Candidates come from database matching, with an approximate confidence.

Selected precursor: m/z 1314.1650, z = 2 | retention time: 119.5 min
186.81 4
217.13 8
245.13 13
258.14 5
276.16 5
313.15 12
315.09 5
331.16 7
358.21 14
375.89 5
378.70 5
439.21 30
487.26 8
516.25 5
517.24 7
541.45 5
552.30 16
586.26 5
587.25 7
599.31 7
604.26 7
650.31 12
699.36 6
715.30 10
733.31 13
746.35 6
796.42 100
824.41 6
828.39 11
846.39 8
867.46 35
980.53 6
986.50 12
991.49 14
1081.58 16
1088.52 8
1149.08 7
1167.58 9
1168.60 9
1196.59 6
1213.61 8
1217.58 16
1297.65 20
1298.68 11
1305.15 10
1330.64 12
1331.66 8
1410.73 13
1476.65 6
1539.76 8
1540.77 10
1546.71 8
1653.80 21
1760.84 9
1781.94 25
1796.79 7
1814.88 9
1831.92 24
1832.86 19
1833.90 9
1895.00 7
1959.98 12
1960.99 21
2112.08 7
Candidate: TTQWSEIKNEITDTLAPFLYEK
Assignment confidence: high
Elemental formula: C120H183N27O39 | Monoisotopic mass: 2626.3166 Da | Precursor mass error: -0.5 ppm | Share of listed intensity explained: 75% | Cleavages seen: 18 of 21 | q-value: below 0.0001 | Protein match: Ribonuclease J (rnj, A0ABM5LVU7) | Protein positions: 520-541 | Organism: Bacillus atrophaeus | Measured neutral mass: 2626.315 Da | Residues the ladder does not order: T1-Q3, E21-K22
Peak annotations: 276.16: y2, 439.21: y3, 552.30: y4, 699.36: y5, 796.42: y6, 867.46: y7, 980.53: y8, 1081.58: y9, 1196.59: y10, 1297.65: y11, 1410.73: y12, 1539.76: y13, 1653.80: y14, 1781.94: y15, 1895.00: y16, 1149.08: y19^2+, 331.16: b3, 517.24: b4, 604.26: b5, 733.31: b6, 846.39: b7, 1088.52: b9, 1217.58: b10, 1330.64: b11, 1546.71: b13, 824.41: b14^2+, 1760.84: b15, 1831.92: b16, 258.14: y2-H2O, 313.15: b3-H2O, 586.26: b5-H2O, 587.25: b5-NH3, 715.30: b6-H2O, 828.39: b7-H2O, 1814.88: b16-NH3, 1167.58: b20-H2O^2+, 1305.15: precursor-H2O^2+, 217.13: internal-PF-CO, 245.13: internal-PF, 358.21: internal-PFL, 650.31: internal-PFLYE, 1540.77: y13 iso1

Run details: Biological source: Bacillus atrophaeus ATCC 9372. Sample details: strain: ATCC 9372; material: spores; extract: SDS-PAGE single band, trypsin digest. The proteins underwent trypsin digestion. What were the spectra measured on? Q Exactive HF.